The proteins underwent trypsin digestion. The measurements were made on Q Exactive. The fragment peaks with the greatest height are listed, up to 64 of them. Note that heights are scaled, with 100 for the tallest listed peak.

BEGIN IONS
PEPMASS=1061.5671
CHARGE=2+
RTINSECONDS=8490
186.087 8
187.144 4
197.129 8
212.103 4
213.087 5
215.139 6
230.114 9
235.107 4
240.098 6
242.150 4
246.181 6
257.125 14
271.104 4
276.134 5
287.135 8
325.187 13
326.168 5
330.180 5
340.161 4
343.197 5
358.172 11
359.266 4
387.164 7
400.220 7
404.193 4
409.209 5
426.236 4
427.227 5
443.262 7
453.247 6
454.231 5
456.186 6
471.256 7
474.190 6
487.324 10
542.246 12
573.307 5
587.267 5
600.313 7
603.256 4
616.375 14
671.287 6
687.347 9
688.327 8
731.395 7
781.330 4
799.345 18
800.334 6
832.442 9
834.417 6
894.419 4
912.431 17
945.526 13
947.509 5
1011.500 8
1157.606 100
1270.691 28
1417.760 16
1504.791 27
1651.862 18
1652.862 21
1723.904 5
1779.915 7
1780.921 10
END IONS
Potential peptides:
1. LTQGAFSFLPDLTDEQIVK (99%)
Precursor mass error: +9.5 ppm
Backbone bonds with an ion: 14 of 18
Observed mass: 2121.120 Da
Order taken from the database: L1-T2, P10-D11, D14-E15, V18-K19
Peak identities: y10+ at 1157.606; y11+ at 1270.691; y13+ at 1504.791; y14+ isotope at 1652.862; y14+ at 1651.862; y12+ at 1417.760; QGA internal at 257.125; y8+ at 945.526; b3-H2O+ at 325.187; PDLTD internal at 542.246; TQGA internal at 358.172; y4+ at 487.324; y16+ isotope at 1780.921; TQ internal at 230.114; y7+ at 832.442; b7-H2O+ at 687.347; b2-H2O+ at 197.129; TQG internal at 287.135; b7-NH3+ at 688.327; QG internal at 186.087; y16+ at 1779.915; a5+ at 443.262; b5+ at 471.256; y6+ at 731.395; b4+ at 400.220; b6-H2O+ at 600.313; b8-H2O+ at 834.417; b5-H2O+ at 453.247; PDLTDE internal at 671.287; y2+ at 246.181; b2+ at 215.139; GAF internal at 276.134; PD internal at 213.087; b3+ at 343.197; b5-NH3+ at 454.231; b3-NH3+ at 326.168; QI internal at 242.150; y3+ at 359.266; QGAF internal at 404.193; FS internal at 235.107; TQ-H2O internal at 212.103; a2+ at 187.144